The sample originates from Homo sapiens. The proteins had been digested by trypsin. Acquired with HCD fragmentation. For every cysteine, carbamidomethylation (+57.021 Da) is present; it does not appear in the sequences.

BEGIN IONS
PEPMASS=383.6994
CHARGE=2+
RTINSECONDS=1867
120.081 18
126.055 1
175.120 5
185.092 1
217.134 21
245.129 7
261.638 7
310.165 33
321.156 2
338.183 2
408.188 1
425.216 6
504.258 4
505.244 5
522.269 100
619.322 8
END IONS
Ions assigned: y1 = 175.120, y2 = 338.183, y3 = 425.216, y4 = 522.269, y4^2+ = 261.638, y5 = 619.322, y5^2+ = 310.165, b2 = 245.129, y2-NH3 = 321.156, y3-NH3 = 408.188, y4-H2O = 504.258, y4-NH3 = 505.244, a2 = 217.134, int PS = 185.092, imm F = 120.081
Interpretation: FPPSYR (99%)
Modifications: none
Chemical formula: C37H51N9O9
Bonds covered: 5 of 5
Order not fixed by the main ion series: none